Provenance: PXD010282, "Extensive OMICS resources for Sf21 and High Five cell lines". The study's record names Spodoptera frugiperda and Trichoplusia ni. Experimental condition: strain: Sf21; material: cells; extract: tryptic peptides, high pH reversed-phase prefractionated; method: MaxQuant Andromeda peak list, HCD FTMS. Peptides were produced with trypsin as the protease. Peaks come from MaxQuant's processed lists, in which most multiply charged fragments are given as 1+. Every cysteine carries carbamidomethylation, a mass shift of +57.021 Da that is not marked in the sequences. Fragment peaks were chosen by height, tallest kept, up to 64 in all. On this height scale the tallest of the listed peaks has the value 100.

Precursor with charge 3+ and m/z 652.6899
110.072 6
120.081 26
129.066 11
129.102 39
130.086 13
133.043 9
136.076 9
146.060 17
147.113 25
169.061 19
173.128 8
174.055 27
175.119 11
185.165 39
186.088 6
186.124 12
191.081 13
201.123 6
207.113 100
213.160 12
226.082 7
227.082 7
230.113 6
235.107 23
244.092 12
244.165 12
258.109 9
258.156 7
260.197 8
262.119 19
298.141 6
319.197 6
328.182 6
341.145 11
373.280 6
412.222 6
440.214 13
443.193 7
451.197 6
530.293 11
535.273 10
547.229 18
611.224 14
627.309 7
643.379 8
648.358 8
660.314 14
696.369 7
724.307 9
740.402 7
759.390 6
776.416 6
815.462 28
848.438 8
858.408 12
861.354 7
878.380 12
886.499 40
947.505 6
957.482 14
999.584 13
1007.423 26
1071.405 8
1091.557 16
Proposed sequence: AW(kyn)AGKPENVLAGQQELIK, probability 40%; something unlisted, probability 60%
Peak assignments: y1-H2O = 129.10 | y1-NH3 = 130.09 | y1 = 147.11 | y2 = 260.20 | b2 = 262.12 | y3 = 373.28 | y7 = 815.46 | b8 = 858.41 | y8 = 886.50 | b9 = 957.48 | y9 = 999.58